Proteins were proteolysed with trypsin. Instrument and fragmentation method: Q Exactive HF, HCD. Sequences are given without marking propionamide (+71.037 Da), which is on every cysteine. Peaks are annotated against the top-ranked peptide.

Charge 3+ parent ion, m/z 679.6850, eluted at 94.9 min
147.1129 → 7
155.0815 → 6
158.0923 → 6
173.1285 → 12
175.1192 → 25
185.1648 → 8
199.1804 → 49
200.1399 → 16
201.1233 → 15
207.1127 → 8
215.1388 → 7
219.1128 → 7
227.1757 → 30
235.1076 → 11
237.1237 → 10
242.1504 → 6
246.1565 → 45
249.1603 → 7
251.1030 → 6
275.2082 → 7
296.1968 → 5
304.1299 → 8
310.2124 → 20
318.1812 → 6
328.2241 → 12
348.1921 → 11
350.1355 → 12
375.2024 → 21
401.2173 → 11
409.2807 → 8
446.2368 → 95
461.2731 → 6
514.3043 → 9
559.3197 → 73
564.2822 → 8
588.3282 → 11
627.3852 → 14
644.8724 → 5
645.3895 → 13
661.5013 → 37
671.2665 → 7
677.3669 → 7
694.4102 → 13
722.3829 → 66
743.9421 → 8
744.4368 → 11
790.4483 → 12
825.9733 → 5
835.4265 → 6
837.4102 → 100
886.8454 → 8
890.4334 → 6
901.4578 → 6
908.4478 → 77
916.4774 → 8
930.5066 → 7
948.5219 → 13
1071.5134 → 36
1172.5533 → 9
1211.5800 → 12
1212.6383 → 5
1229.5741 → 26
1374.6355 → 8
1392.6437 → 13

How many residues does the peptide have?
The peptide is 18 residues long.

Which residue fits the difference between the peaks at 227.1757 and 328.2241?
It works out to 101.0484, which fits threonine (T) (residue mass 101.0477).

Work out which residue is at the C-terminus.
The residue is arginine (R).

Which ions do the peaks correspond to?
175.1192: y1
246.1565: y2
375.2024: y3
446.2368: y4
559.3197: y5
722.3829: y6
837.4102: y7
908.4478: y8
1071.5134: y9
1172.5533: y10
1229.5741: y11
1392.6437: y12
227.1757: b2
328.2241: b3
158.0923: y1-NH3
890.4334: y8-H2O
1211.5800: y11-H2O
1374.6355: y12-H2O
310.2124: b3-H2O
409.2807: b4-H2O
627.3852: b6-H2O
790.4483: b7-H2O
948.5219: b9-H2O
199.1804: a2
173.1285: int. TV-CO
201.1233: int. TV
207.1127: int. AY-CO
215.1388: int. LT
219.1128: int. FA
235.1076: int. AY
318.1812: int. VFA
348.1921: int. TVF
350.1355: int. YAD
461.2731: int. LTVF

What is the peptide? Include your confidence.
1) LLTVFAYGTYADYLAEAR (prob. 0.99)